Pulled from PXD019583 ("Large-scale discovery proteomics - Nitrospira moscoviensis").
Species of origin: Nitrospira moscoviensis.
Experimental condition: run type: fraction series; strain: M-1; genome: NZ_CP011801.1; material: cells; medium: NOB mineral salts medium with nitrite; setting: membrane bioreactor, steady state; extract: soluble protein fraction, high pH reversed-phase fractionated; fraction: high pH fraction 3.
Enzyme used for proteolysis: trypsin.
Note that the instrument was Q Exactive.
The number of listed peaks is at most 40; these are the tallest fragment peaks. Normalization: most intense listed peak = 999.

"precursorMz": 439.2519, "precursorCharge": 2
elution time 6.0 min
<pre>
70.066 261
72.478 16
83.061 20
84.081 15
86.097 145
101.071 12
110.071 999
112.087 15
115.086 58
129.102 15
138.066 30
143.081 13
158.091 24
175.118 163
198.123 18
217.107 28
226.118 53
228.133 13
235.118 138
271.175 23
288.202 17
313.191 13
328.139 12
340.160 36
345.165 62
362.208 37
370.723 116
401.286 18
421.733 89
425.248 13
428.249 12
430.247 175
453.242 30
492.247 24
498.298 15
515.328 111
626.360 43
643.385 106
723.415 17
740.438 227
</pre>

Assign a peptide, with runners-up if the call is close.
HPQNIIR
Conf.: very strong, 99%
Lower-ranked matches: none

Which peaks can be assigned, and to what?
175.12	y1
288.20	y2
401.29	y3
515.33	y4
643.39	y5
740.44	y6
370.72	y6++
235.12	b2
158.09	y1-NH3
271.18	y2-NH3
498.30	y4-NH3
626.36	y5-NH3
723.42	y6-NH3
362.21	y6-NH3++
217.11	b2-H2O
345.17	b3-H2O
430.25	parent-H2O++
198.12	internal-PQ-CO
226.12	internal-PQ
228.13	internal-NI
340.16	internal-PQN
453.24	internal-PQNI
70.07	imm P
86.10	imm L/I
101.07	imm Q
110.07	imm H
112.09	imm R-NH3

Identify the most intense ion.
m/z 110.071 is imm H: the immonium ion of histidine.

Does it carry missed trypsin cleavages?
No site was missed.

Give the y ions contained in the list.
y1, y2, y3, y4, y5 and y6.